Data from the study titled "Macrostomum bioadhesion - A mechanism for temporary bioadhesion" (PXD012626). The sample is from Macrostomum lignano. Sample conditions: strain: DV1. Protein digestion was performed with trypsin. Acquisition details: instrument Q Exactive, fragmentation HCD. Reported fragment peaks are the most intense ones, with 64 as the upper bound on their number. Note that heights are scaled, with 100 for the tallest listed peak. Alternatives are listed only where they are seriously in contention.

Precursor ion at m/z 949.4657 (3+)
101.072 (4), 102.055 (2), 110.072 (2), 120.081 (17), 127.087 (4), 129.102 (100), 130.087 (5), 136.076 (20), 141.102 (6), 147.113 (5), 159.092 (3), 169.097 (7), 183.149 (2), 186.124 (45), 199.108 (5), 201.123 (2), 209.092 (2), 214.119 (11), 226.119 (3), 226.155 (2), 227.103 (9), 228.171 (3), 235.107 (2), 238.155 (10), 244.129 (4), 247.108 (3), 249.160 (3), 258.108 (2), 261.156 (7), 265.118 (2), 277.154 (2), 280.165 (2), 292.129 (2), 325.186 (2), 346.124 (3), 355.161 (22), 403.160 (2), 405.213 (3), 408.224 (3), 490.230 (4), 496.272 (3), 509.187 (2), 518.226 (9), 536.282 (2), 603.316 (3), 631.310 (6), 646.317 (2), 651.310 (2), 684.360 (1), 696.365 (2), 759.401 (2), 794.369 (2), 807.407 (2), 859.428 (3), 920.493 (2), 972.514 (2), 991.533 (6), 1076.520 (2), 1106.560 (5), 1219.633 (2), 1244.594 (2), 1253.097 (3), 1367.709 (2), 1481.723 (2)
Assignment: NVKPEQYLYTEDFLDAIRDQFNK [fairly high]
Modifications: none; Explained intensity: 77%; Cleavages seen: 16 of 22; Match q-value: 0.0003; Residues the ladder does not order: N1-V2, P4-Q6, Y9-E11, D12-F13
What each peak is: 147.113: y1 | 261.156: y2 | 408.224: y3 | 536.282: y4 | 651.310: y5 | 807.407: y6 | 920.493: y7 | 991.533: y8 | 496.272: y8 2+ | 1106.560: y9 | 1219.633: y10 | 1481.723: y12 | 1253.097: y20 2+ | 214.119: b2 | 696.365: b6 | 859.428: b7 | 972.514: b8 | 129.102: y1-H2O | 130.087: y1-NH3 | 244.129: y2-NH3 | 1244.594: y20-NH3 2+ | 325.186: b3-NH3 | 186.124: a2 | 346.124: int. TED | 355.161: int. PEQ | 405.213: int. QYL | 509.187: int. YTED | 518.226: int. PEQY | 631.310: int. PEQYL | 794.369: int. PEQYLY | 101.072: Imm-Q | 102.055: Imm-E | 120.081: Imm-F | 136.076: Imm-Y